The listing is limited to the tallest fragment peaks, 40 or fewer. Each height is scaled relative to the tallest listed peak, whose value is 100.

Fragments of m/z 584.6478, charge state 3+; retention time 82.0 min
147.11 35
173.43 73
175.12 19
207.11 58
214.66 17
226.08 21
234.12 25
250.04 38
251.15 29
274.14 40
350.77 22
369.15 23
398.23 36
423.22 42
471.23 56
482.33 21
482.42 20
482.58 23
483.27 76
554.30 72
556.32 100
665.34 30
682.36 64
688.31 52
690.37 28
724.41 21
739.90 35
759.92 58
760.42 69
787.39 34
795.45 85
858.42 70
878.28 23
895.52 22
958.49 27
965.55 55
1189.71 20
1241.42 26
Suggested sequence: SK(+58.01)VDEAVAVLQAHQAK
Certainty: 75%
Neutral mass: 1750.922 Da
Interpreted peaks:
147.11 35 y1
173.43 73 ?
175.12 19 ?
207.11 58 ?
214.66 17 ?
226.08 21 ?
234.12 25 ?
250.04 38 ?
251.15 29 ?
274.14 40 b2
350.77 22 ?
369.15 23 ?
398.23 36 y7++
423.22 42 ?
471.23 56 ?
482.33 21 ?
482.42 20 ?
482.58 23 ?
483.27 76 y4
554.30 72 y5
556.32 100 ?
665.34 30 y6-NH3
682.36 64 y6
688.31 52 b6
690.37 28 y13++
724.41 21 ?
739.90 35 y14++
759.92 58 ?
760.42 69 ?
787.39 34 b7
795.45 85 y7
858.42 70 b8
878.28 23 ?
895.52 22 ?
958.49 27 ?
965.55 55 y9
1189.71 20 ?
1241.42 26 ?

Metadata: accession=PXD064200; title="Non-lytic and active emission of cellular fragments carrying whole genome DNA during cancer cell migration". The sample was prepared from Mus musculus. enzyme=trypsin. Acquired on Orbitrap Fusion.